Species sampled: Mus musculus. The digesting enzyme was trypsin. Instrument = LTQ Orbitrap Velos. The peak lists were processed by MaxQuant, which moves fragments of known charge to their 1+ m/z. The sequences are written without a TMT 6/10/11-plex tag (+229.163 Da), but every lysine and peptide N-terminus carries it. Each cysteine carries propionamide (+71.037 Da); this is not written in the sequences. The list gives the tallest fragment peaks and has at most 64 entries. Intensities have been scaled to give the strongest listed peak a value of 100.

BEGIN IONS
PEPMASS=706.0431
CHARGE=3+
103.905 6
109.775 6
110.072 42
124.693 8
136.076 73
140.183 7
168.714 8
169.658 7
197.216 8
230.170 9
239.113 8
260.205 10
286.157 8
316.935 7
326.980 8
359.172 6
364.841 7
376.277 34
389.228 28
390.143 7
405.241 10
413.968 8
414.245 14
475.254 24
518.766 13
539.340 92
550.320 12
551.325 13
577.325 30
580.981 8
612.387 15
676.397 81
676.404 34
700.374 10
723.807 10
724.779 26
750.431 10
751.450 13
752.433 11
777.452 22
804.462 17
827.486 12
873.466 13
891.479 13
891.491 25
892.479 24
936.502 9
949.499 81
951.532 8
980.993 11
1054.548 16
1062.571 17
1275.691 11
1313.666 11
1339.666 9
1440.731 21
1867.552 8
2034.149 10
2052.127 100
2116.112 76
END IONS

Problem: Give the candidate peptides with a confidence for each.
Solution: M(+15.99)TVVQSYLGDTHYK
Assignment confidence: high
Other possibilities: none

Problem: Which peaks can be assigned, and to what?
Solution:
* 539.34 = y2+
* 949.50 = y6+
* 676.40 = b4+
* 2116.11 = precursor+
* 136.08 = immonium Y
* 110.07 = immonium H
* 376.28 = y1+
* 676.40 = y3+
* 577.33 = b3+
* 389.23 = y4++
* 892.48 = y5+
* 475.25 = y6++
* 777.45 = y4+
* 1440.73 = b11+
* 804.46 = b5+
* 1062.57 = y7+
* 1054.55 = b7+
* 873.47 = b6-H2O+
* 891.48 = b6+
* 827.49 = b6-CH4SO+
* 1275.69 = b10-CH4SO+
* 700.37 = precursor-NH3+++
* 1339.67 = b10+
* 230.17 = tag ion
* 239.11 = internal-TH

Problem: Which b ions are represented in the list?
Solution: b3, b4, b5, b6, b7, b10 and b11.